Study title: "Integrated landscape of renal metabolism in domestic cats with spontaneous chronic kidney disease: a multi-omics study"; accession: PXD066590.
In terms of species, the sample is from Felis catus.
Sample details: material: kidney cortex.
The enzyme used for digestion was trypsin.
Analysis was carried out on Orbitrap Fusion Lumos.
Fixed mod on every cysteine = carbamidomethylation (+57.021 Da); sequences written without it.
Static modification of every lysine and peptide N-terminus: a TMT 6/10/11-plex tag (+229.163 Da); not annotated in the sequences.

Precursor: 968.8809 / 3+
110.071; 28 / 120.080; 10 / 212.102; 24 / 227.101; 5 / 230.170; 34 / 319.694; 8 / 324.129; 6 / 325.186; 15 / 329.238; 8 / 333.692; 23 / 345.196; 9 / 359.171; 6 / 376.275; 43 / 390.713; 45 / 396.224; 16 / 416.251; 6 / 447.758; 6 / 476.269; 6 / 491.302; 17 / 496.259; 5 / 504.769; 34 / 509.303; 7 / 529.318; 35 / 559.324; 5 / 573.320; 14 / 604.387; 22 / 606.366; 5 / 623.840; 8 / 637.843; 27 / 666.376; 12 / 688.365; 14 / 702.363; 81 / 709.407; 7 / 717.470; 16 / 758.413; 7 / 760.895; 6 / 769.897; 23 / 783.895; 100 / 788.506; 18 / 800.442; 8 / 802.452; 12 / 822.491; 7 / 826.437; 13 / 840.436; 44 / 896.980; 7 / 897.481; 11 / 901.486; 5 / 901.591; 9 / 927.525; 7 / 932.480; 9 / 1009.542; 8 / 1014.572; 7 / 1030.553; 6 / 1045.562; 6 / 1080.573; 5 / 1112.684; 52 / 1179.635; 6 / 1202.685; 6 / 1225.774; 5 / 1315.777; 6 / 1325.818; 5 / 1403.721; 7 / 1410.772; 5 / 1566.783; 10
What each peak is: 110.07 = imm. H, 230.17 = cleaved tag, 329.24 = b1, 376.28 = y1, 606.37 = y3, 709.41 = b5, 800.44 = y5, 822.49 = b6, 901.49 = y6, 1014.57 = y7, 1080.57 = b8, 1179.64 = b9, 1410.77 = y11
ID: VPPEGLEEVLTTPEAVLTGHTEK (probable, 90%)
Chemical formula: C124[13C]8H216N28[15N]2O42
Calculated mass: 2903.5897 Da
Share of listed intensity explained: 16%
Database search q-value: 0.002
From protein: Coronin (LOC101093982, A0ABI7WHQ9)
Residues: 572-594
Taxon: Felis catus
Neutral mass: 2903.621 Da